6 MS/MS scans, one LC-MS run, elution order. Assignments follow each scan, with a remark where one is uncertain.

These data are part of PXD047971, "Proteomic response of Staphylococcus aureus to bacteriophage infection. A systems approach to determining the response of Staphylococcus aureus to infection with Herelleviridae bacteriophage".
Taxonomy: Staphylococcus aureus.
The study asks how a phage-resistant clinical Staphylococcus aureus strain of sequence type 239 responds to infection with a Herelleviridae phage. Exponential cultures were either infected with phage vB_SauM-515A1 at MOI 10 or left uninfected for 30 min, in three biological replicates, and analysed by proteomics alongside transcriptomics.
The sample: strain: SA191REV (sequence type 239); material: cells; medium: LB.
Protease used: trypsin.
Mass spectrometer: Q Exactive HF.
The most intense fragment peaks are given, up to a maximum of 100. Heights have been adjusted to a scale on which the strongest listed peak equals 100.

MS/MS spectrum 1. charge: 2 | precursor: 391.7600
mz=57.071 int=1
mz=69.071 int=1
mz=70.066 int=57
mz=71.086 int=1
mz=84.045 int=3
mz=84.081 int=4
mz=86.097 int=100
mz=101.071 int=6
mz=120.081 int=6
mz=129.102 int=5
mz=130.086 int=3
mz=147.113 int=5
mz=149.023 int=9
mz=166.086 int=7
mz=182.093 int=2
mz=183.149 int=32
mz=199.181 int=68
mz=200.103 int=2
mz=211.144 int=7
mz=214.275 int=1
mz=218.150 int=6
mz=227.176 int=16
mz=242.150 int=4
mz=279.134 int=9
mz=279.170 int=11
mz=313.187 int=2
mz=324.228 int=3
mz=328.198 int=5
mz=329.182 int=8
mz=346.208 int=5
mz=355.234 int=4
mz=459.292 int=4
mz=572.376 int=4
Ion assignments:
  147.113 y1 +K
  218.150 y2 +A
  346.208 y3 +Q
  459.292 y4 +I
  572.376 y5 +L
  211.144 b2 +PI
  324.228 b3 +L
  129.102 y1-H2O
  130.086 y1-NH3
  328.198 y3-H2O
  329.182 y3-NH3
  183.149 a2
  199.181 internal IL-CO
  200.103 internal QA
  227.176 internal IL
  242.150 internal IQ
  313.187 internal IQA
  355.234 internal LIQ
  70.066 imm P
  84.045 imm Q-NH3
  84.081 imm K-NH3
  86.097 imm L/I
  101.071 imm Q
Leading candidate: PILIQAK [high, 85%]
Calculated mass: 781.5062 Da; Precursor error: -0.9 ppm; Backbone bonds with an ion: 5 of 6; Cleavage: one end was not made by the enzyme; Stretches of unproven order: P1-I2

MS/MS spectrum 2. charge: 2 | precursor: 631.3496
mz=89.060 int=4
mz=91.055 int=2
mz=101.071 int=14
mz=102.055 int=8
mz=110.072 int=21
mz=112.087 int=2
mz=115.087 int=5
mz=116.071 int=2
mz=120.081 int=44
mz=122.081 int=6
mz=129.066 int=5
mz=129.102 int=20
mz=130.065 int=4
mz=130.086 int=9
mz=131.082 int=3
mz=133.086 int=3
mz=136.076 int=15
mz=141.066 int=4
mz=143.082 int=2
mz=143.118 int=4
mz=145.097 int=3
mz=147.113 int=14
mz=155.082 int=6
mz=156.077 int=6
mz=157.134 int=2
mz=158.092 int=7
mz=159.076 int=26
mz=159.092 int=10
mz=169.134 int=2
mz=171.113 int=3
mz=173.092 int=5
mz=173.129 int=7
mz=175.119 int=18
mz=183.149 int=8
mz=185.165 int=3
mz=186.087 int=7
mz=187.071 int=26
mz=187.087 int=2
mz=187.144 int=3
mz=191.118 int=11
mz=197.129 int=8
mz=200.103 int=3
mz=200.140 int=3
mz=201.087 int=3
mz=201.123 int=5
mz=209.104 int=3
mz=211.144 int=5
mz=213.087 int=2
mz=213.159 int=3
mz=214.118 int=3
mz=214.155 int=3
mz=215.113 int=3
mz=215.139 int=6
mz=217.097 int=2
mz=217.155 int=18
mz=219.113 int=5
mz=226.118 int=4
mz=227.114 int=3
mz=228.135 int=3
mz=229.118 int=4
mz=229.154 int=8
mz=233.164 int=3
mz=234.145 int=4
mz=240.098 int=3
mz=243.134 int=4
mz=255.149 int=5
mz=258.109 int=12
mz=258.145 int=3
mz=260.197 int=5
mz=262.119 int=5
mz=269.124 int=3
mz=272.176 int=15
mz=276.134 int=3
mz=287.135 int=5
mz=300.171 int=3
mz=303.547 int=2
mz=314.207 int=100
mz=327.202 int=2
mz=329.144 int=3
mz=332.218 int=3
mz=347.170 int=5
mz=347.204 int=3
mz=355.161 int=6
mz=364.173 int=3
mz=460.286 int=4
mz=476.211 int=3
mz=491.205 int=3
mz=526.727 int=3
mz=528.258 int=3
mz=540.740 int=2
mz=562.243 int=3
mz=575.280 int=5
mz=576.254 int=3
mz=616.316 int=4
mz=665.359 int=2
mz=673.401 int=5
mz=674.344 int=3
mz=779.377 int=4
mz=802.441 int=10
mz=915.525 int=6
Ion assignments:
  175.119 y1 +R
  347.204 y3 +TA
  460.286 y4 +I
  673.401 y6 +NV
  802.441 y7 +E
  915.525 y8 +I
  219.113 b2 +AF
  347.170 b3 +Q
  158.092 y1-NH3
  191.118 a2
  101.071 imm Q
  102.055 imm E
  112.087 imm R-NH3
  120.081 imm F
Leading candidate: AFQIENVITAR [moderate, 80%]

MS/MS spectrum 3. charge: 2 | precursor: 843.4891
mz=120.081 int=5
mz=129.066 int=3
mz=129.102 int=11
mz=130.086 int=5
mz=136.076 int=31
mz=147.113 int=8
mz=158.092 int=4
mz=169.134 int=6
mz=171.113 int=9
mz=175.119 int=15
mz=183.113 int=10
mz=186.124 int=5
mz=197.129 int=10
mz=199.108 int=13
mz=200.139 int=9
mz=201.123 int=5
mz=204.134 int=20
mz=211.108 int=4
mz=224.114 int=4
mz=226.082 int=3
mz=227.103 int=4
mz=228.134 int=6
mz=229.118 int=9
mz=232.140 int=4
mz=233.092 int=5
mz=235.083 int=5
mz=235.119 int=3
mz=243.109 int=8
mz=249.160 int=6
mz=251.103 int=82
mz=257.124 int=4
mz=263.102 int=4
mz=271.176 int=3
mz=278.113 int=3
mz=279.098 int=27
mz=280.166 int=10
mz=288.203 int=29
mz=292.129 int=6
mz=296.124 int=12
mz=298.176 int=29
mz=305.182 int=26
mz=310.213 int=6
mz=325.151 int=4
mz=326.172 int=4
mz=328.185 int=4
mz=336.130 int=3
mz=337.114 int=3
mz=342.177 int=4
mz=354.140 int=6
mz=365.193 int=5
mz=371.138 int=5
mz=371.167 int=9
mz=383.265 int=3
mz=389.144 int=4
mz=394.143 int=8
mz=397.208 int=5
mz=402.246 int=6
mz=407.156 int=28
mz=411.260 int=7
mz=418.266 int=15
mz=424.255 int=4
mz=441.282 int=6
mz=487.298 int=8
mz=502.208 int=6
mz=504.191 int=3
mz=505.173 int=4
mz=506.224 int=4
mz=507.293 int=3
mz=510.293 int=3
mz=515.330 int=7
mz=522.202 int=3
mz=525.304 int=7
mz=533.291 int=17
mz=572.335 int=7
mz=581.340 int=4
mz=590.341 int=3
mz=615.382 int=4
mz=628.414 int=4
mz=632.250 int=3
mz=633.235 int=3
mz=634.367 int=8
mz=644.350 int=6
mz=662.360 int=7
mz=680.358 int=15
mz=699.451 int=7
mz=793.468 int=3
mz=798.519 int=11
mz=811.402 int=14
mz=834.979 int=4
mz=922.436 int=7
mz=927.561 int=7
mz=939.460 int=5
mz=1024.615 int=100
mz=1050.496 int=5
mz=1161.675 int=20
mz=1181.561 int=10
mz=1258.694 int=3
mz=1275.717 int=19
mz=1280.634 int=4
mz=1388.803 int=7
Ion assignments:
  175.119 y1 +R
  232.140 y2 +G
  402.246 y4 +GI
  515.330 y5 +L
  628.414 y6 +I
  699.451 y7 +A
  798.519 y8 +V
  927.561 y9 +E
  1024.615 y10 +P
  1161.675 y11 +H
  581.340 y11++
  1275.717 y12 +N
  1388.803 y13 +I
  199.108 b2 +TP
  298.176 b3 +V
  411.260 b4 +I
  525.304 b5 +N
  662.360 b6 +H
  158.092 y1-NH3
  572.335 y11-H2O++
  1258.694 y12-NH3
  280.166 b3-H2O
  507.293 b5-H2O
  644.350 b6-H2O
  171.113 a2
  383.265 a4
  634.367 a6
  834.979 p-NH3++
  228.134 internal GIG
  310.213 internal PVI
  326.172 internal PEV
  365.193 internal INH
  397.208 internal PEVA
  424.255 internal PVIN
  510.293 internal PEVAI
Leading candidate: TPVINHPEVAILGIGR [very high, 99%]
Calculated mass: 1684.9624 Da; Precursor error: +0.7 ppm; Backbone bonds with an ion: 13 of 15; Cleavage: one end was not made by the enzyme; Stretches of unproven order: T1-P2, G13-I14

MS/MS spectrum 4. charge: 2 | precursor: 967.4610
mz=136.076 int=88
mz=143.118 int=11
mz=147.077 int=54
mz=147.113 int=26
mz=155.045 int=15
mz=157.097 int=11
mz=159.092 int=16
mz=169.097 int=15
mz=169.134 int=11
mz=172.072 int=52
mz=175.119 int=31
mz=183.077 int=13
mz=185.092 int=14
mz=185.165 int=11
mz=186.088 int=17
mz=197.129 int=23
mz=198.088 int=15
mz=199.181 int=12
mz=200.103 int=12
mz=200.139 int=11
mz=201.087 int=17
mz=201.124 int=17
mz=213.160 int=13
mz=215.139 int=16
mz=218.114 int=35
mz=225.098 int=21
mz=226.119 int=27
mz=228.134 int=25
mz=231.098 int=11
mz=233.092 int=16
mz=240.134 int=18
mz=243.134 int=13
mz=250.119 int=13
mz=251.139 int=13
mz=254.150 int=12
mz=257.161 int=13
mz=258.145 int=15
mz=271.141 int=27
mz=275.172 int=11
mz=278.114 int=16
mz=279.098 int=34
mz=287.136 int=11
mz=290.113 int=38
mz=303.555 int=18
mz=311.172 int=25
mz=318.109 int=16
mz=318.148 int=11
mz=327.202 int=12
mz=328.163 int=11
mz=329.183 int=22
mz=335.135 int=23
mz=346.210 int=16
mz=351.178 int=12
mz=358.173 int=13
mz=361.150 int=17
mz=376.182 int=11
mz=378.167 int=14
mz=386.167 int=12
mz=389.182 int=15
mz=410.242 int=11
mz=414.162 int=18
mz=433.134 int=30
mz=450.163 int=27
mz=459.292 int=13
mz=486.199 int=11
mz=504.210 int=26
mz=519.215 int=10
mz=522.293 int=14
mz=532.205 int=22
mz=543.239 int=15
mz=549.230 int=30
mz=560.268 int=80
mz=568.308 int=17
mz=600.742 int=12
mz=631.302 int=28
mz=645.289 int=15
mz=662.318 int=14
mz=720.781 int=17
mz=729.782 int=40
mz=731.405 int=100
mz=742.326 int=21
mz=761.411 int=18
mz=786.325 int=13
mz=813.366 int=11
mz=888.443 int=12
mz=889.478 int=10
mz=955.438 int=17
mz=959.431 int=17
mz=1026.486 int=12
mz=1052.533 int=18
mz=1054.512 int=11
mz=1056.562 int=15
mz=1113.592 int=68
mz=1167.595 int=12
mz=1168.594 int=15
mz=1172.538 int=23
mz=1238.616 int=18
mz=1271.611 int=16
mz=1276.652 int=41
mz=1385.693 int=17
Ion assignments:
  147.113 y1 +K
  275.172 y2 +Q
  346.210 y3 +A
  459.292 y4 +L
  761.411 y7 +SSQ
  889.478 y8 +Q
  1052.533 y9 +Y
  1238.616 y10 +W
  1385.693 y11 +F
  157.097 b2 +VG
  271.141 b3 +N
  549.230 b5 +YD
  257.161 y2-H2O
  258.145 y2-NH3
  329.183 y3-NH3
  532.205 b5-NH3
  136.076 imm Y
  159.092 imm W
Leading candidate: VGNYDFWYQSSQLAQK [very high, 98%]
Calculated mass: 1932.9006 Da; Precursor error: +3.5 ppm; Backbone bonds with an ion: 11 of 15; Cleavage: one end was not made by the enzyme; Stretches of unproven order: V1-G2, Y4-D5, S10-Q12

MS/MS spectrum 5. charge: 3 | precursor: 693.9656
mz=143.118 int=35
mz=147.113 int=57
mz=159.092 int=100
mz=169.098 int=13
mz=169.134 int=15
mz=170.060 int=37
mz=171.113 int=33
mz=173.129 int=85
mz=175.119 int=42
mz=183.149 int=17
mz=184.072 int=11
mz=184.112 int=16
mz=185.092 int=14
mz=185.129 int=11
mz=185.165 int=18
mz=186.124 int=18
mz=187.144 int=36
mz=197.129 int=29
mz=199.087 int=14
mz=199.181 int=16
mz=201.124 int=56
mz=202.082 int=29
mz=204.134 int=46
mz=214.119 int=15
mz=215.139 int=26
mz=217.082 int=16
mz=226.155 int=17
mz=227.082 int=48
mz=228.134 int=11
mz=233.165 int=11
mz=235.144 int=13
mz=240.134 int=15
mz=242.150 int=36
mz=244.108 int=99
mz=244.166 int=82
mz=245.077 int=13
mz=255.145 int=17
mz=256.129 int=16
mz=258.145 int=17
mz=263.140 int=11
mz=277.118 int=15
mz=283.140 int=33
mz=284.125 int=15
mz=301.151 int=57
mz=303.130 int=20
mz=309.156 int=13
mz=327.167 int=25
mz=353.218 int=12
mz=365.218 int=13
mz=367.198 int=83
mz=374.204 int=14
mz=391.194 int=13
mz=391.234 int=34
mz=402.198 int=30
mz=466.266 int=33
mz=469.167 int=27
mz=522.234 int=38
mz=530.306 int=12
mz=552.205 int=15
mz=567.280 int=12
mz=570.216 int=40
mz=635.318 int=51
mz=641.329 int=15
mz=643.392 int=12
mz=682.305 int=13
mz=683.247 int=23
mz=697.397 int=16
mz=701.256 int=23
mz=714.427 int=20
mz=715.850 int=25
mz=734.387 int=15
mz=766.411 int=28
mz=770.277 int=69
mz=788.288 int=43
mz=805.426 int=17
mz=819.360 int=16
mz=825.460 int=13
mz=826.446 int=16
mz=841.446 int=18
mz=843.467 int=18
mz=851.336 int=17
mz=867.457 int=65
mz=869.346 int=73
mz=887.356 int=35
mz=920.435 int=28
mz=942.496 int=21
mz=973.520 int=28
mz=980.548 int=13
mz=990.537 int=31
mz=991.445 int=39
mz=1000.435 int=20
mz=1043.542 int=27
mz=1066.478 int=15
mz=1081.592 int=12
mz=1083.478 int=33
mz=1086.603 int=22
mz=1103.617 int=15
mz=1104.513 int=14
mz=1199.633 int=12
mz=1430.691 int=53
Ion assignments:
  175.119 y1 +R
  391.194 y3 +SE
  522.234 y4 +M
  635.318 y5 +I
  734.387 y6 +V
  805.426 y7 +A
  309.156 y5-H2O++
  159.092 imm W
Leading candidate: MTWDGYNYEDAVIMSER [high, 90%]
Calculated mass: 2078.8714 Da; Precursor error: +1.7 ppm; Backbone bonds with an ion: 6 of 16; Cleavage: one end was not made by the enzyme; Stretches of unproven order: M1-D10, S15-E16

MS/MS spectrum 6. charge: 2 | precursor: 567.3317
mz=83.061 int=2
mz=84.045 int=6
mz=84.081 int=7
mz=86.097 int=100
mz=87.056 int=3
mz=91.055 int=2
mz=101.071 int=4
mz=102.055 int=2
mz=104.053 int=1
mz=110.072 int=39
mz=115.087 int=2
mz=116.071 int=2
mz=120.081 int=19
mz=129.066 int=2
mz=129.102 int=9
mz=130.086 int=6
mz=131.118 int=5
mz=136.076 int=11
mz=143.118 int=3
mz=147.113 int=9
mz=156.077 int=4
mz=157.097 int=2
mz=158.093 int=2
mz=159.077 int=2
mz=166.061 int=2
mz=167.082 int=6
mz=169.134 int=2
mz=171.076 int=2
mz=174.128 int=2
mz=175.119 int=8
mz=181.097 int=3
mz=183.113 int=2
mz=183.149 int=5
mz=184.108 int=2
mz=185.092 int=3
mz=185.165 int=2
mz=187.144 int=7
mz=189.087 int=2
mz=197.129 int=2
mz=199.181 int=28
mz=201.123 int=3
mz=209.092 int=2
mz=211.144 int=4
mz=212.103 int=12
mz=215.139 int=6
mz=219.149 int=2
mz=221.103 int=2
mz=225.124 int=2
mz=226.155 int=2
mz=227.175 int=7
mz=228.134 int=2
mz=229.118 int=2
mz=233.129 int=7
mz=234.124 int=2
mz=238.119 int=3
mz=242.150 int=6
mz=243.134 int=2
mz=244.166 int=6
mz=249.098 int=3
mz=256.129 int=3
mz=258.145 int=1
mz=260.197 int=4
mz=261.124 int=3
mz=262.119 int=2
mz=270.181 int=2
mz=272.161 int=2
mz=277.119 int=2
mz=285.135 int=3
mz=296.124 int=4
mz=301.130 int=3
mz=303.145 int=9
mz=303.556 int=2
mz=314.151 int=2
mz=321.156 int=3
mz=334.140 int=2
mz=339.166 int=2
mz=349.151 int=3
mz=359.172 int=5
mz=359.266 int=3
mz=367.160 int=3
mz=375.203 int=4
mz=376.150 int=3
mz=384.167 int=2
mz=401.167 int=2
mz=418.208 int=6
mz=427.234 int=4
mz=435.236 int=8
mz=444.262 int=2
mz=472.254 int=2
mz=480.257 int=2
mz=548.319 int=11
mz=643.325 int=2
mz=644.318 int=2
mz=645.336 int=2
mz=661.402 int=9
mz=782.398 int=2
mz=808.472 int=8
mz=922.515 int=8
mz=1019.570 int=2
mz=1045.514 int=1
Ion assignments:
  175.119 y1 +R
  435.236 y3 +PY
  548.319 y4 +L
  661.402 y5 +I
  808.472 y6 +F
  922.515 y7 +N
  1019.570 y8 +P
  211.144 b2 +LP
  472.254 b4 +NF
  158.093 y1-NH3
  321.156 y2-NH3
  418.208 y3-NH3
  183.149 a2
  444.262 a4
  359.172 internal PNF
  375.203 internal NFI
  86.097 imm L/I
  87.056 imm N
  120.081 imm F
  136.076 imm Y
Leading candidate: LPNFILPYR via the M+1 peak [very high, 99%]
Calculated mass: 1131.6441 Da; Backbone bonds with an ion: 7 of 8; Stretches of unproven order: P7-Y8